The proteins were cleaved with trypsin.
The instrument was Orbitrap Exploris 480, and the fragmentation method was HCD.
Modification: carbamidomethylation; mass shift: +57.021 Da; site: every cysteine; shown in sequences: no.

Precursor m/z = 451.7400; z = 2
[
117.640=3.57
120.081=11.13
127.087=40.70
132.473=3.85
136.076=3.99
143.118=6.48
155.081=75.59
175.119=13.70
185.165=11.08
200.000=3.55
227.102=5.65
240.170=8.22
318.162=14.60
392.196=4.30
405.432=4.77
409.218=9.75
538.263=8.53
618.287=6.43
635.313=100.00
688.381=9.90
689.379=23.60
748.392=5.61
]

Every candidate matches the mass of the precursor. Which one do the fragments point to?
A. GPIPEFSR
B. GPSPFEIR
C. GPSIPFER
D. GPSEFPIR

A; GPIPEFSR.

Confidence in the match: 99%
Annotation: 120.081 [imm(F)] | 127.087 [a2+] | 155.081 [b2+] | 175.119 [y1+] | 227.102 [int. PE] | 240.170 [a3+] | 318.162 [y5++] | 392.196 [y3-NH3+] | 409.218 [y3+] | 538.263 [y4+] | 618.287 [y5-NH3+] | 635.313 [y5+] | 748.392 [y6+]